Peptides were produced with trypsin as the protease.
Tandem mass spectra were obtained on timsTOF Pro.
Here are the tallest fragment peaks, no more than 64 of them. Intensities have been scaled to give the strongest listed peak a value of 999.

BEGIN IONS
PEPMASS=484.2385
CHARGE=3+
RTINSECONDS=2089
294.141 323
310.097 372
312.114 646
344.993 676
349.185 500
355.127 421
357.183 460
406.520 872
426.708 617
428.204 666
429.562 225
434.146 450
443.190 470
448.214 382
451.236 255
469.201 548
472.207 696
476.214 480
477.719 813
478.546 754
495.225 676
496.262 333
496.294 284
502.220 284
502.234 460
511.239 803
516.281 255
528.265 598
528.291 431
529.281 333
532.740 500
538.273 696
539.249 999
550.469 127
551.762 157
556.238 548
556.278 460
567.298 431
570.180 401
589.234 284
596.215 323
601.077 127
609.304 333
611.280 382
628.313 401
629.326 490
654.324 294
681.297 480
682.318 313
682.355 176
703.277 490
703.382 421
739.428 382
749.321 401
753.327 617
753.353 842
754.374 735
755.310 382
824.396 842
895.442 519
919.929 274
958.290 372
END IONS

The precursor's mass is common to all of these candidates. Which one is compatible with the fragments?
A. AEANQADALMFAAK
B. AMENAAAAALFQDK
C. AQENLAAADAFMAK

C fits best. Matched ions (b and y): 1 for A, 0 for B and 10 for C.

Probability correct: 99%
Fragment assignments: [(312.11, "b3-NH3+"), (349.19, "y3+"), (443.19, "b4+"), (448.21, "y9++"), (496.26, "y4+"), (539.25, "b5-NH3+"), (556.28, "b5+"), (567.30, "y5+"), (609.30, "b6-H2O+"), (682.32, "y6+"), (753.35, "y7+"), (824.40, "y8+"), (895.44, "y9+")]